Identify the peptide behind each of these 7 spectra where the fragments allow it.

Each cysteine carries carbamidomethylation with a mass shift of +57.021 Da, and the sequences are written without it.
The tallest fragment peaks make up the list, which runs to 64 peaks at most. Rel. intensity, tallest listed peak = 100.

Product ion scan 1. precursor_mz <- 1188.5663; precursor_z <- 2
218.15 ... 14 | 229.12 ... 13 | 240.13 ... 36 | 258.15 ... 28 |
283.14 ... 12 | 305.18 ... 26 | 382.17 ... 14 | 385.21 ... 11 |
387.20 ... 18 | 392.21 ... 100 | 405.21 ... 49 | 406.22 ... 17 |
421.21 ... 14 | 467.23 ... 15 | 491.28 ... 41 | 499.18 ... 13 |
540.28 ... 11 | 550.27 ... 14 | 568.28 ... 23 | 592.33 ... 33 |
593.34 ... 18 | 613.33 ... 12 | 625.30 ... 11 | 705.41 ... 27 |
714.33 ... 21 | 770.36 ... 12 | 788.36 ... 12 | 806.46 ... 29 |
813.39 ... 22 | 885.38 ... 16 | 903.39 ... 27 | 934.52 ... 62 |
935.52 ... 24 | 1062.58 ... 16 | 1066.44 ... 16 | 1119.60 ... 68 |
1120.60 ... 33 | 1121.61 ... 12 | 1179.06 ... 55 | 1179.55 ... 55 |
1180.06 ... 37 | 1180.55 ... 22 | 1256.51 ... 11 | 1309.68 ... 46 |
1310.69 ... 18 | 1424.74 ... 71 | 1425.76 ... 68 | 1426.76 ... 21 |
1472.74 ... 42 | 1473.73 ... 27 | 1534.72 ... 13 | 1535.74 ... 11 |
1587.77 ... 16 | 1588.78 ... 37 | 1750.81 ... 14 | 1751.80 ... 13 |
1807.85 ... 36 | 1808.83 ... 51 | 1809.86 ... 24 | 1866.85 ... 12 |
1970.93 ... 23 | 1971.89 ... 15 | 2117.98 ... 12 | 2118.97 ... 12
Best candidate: no peptide assigned
Observed mass: 2375.118 Da

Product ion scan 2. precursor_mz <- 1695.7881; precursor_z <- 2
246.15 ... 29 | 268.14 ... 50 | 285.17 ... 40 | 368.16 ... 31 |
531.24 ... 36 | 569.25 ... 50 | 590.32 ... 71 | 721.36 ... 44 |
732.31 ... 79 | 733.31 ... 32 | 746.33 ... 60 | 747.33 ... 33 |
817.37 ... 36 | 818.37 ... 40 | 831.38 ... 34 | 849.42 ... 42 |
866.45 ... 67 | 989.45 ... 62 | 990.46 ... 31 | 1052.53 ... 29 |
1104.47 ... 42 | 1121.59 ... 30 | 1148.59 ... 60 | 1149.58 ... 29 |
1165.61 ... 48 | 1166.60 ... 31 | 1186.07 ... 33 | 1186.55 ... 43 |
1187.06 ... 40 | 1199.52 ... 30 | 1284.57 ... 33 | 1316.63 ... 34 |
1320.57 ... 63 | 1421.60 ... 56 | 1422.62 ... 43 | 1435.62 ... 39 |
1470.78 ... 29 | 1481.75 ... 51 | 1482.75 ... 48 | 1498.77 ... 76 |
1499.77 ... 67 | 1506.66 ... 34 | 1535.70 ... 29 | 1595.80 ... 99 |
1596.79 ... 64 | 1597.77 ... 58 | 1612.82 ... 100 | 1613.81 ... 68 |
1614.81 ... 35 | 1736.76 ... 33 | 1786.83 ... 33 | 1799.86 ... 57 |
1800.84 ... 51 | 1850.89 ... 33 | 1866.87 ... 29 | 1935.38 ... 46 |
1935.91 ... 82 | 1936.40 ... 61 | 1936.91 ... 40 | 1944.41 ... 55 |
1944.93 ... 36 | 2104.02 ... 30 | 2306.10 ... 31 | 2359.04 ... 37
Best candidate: none found
Observed mass: 3389.562 Da

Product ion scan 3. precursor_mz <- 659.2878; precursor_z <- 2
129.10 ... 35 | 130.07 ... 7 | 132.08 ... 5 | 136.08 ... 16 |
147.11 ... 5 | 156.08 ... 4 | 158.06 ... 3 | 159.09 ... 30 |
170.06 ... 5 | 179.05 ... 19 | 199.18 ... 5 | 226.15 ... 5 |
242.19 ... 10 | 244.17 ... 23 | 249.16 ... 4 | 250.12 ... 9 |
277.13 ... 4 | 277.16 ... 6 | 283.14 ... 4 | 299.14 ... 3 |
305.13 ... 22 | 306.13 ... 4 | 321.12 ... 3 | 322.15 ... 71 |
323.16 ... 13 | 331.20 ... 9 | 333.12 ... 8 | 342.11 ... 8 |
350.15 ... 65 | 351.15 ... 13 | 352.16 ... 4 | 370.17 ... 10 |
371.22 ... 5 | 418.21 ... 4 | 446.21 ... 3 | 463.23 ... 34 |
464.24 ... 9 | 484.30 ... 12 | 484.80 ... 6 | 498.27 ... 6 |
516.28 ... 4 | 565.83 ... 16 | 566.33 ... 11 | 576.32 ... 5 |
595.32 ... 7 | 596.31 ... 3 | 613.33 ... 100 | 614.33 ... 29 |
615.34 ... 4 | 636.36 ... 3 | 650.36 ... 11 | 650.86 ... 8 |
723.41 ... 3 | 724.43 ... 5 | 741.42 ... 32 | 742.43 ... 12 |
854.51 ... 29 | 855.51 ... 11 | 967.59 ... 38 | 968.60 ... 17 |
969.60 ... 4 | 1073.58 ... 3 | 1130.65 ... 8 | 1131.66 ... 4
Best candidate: none found
Observed mass: 1316.561 Da

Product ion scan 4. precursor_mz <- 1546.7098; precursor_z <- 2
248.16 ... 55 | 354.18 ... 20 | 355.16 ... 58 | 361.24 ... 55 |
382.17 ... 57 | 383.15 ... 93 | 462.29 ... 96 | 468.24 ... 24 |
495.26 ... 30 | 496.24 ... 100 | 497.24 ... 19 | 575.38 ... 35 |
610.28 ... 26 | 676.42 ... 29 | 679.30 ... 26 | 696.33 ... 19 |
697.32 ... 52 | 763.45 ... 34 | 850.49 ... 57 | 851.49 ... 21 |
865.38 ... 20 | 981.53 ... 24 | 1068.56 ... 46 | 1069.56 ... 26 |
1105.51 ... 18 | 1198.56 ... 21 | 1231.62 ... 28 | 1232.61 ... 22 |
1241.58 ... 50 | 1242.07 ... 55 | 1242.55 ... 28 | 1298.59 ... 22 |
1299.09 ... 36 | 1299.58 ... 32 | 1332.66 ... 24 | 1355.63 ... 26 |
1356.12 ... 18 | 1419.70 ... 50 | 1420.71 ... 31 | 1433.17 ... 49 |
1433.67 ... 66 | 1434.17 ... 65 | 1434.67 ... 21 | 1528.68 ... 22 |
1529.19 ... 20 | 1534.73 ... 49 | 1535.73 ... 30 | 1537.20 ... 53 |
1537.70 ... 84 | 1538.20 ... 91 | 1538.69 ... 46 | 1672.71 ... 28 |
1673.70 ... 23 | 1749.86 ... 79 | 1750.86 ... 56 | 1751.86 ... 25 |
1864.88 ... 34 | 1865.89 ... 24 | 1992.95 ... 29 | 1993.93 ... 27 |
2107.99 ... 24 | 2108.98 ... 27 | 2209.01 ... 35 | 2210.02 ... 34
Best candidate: no peptide assigned
Observed mass: 3091.405 Da

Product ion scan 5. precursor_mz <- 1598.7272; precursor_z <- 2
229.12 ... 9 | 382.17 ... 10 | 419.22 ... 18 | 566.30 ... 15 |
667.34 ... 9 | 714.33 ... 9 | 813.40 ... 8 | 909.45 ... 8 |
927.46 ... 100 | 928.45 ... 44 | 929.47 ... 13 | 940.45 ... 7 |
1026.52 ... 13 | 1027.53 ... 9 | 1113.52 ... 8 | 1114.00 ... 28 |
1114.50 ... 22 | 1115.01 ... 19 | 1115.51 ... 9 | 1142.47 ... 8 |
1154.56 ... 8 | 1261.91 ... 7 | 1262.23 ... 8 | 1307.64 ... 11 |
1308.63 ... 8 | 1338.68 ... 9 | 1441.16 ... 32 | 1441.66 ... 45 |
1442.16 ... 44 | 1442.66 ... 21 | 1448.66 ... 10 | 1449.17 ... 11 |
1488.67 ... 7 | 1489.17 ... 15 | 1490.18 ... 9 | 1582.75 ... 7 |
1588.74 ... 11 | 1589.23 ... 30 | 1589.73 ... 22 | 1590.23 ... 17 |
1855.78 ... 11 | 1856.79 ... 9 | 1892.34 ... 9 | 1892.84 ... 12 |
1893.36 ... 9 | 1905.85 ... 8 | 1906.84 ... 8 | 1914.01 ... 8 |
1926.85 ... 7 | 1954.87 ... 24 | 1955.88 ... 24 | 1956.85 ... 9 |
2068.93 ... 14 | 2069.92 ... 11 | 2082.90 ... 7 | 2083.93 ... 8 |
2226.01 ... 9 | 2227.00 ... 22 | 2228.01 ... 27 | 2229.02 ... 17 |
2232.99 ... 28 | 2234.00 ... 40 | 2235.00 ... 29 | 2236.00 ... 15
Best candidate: not identified
Observed mass: 3195.440 Da

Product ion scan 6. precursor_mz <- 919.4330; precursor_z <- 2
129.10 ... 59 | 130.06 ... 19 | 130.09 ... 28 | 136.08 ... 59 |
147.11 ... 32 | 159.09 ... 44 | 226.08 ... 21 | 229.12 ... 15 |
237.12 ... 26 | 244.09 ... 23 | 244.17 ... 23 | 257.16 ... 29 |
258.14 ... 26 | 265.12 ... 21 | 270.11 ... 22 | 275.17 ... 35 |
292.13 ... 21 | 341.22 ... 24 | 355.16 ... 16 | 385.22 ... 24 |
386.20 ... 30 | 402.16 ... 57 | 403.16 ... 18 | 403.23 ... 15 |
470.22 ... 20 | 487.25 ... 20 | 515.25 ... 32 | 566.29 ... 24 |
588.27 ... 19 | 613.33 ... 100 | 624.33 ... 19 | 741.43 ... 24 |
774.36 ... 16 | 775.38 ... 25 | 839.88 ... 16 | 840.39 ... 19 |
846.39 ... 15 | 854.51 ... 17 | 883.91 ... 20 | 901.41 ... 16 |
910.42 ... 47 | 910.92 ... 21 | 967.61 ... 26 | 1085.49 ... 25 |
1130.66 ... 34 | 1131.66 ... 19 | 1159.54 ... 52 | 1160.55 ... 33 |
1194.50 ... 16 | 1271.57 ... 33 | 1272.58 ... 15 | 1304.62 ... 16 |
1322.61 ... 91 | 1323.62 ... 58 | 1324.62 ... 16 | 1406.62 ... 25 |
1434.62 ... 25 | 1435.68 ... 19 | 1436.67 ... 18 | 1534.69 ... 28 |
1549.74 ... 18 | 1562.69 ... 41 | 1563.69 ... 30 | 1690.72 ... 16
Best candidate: [Acetyl]-IDDEQVHS[Phospho]LQFQKK isolated at M+1 - confident, 99%
Intensity explained: 48%
Observed mass: 1836.851 Da (M+1 peak)
Peak labels: y1-H2O = 129.10, y1 = 147.11, y2-H2O = 257.16, y2 = 275.17, y3-H2O = 385.22, b3 = 386.20, a4 = 487.25, b4 = 515.25, y10-H3PO4^2+ = 613.33, parent-H2O^2+ = 910.42, b9 = 1159.54, b9 iso1 = 1160.55, y9 = 1194.50, y10-H2O = 1304.62, y10 = 1322.61, y10 iso1 = 1323.62, a11 = 1406.62, b11 = 1434.62, b11 iso1 = 1435.68, a12 = 1534.69, y12-NH3 = 1549.74, b12 = 1562.69, b12 iso1 = 1563.69, b13 = 1690.72

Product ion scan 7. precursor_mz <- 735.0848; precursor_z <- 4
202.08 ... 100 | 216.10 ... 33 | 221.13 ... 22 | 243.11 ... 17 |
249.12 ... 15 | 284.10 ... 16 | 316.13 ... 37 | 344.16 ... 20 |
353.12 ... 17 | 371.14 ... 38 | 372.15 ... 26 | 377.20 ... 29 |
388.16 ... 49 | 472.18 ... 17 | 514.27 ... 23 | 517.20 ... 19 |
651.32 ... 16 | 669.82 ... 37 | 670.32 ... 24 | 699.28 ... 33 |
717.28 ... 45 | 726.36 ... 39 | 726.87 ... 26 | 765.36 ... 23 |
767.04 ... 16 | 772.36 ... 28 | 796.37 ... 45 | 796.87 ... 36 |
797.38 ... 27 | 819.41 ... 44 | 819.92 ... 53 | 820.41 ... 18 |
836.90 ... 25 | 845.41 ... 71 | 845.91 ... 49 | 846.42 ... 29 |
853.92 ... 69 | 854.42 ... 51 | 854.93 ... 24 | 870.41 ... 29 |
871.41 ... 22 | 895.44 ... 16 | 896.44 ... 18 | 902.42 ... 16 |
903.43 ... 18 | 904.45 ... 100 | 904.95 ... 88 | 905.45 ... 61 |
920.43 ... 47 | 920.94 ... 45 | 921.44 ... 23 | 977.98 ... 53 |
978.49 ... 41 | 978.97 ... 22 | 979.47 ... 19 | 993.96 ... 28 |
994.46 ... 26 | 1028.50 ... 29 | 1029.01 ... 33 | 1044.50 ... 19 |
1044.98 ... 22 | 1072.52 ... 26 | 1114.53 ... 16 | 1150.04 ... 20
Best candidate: no confident match
Observed mass: 2936.310 Da

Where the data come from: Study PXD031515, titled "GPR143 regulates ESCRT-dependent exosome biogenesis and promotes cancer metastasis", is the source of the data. Origin (species): Homo sapiens. Exosome lysates or anti-FLAG immunoprecipitates separated by SDS-PAGE, Coomassie-stained, gel slices in-gel trypsin digested; nano C18 reverse-phase 120 min gradient on Q Exactive Plus, top-15 HCD data-dependent acquisition. Low-resolution MS/MS; allow 0.5 m/z on fragment masses.